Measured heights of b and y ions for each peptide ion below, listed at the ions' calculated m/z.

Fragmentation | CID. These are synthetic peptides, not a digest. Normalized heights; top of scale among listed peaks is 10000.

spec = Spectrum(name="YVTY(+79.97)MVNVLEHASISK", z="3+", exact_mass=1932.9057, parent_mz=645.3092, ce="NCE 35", ms2=[(836.3942, 10000, "y14 2+"), (837.3253, 1801, "b6"), (263.1390, 600, "b2"), (885.9285, 500, "y15 2+"), (549.3011, 400, "y10 2+"), (785.8704, 400, "y13 2+"), (664.3556, 300, "y12 2+"), (771.3995, 300, "y7"), (884.4836, 300, "y8"), (505.2980, 200, "y5"), (598.8353, 200, "y11 2+"), (894.4073, 200, "b15 2+"), (442.7455, 100, "y8 2+"), (492.2797, 100, "y9 2+"), (607.2164, 100, "b4"), (951.3682, 100, "b7"), (1050.4366, 100, "b8")])

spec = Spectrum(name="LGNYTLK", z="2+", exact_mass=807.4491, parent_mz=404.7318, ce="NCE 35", ms2=[(695.3723, 10000, "y6"), (638.3508, 6802, "y5"), (171.1128, 2400, "b2"), (524.3079, 2100, "y4"), (361.2445, 1400, "y3"), (147.1128, 700, "y1"), (285.1557, 700, "b3"), (260.1969, 500, "y2"), (319.6790, 400, "y5 2+"), (348.1898, 400, "y6 2+"), (448.2191, 400, "b4"), (549.2667, 400, "b5"), (662.3508, 400, "b6")])

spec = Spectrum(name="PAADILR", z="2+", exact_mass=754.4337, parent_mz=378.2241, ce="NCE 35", ms2=[(587.3511, 10000, "y5"), (658.3882, 4199, "y6"), (169.0972, 3000, "b2"), (401.2871, 2000, "y3"), (516.3140, 1801, "y4"), (355.1612, 1600, "b4"), (240.1343, 700, "b3"), (175.1190, 500, "y1"), (288.2030, 500, "y2"), (468.2453, 300, "b5"), (581.3293, 200, "b6")])

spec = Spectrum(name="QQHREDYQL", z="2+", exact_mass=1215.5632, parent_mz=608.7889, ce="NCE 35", ms2=[(543.2416, 10000, "b8 2+"), (423.2238, 2439, "y3"), (794.3540, 2439, "b6"), (960.4534, 2439, "y7"), (479.2123, 2195, "b7 2+"), (480.7303, 1951, "y7 2+"), (957.4173, 1708, "b7"), (260.1605, 1219, "y2"), (823.3945, 1219, "y6"), (257.1244, 732, "b2"), (550.2845, 732, "b4"), (394.1833, 488, "b3"), (538.2507, 488, "y4"), (679.3270, 488, "b5"), (544.7596, 244, "y8 2+")])

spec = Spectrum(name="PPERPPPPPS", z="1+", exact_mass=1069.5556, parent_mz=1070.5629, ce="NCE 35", ms2=[(591.3137, 10000, "y6"), (876.4574, 9600, "y8"), (480.2565, 8701, "b4"), (747.4148, 7500, "y7"), (397.2082, 7002, "y4"), (494.2609, 3101, "y5"), (973.5101, 2400, "y9"), (965.5203, 2100, "b9"), (300.1554, 500, "y3"), (771.4148, 500, "b7"), (577.3093, 400, "b5"), (868.4676, 300, "b8"), (324.1554, 200, "b3"), (674.3621, 200, "b6")])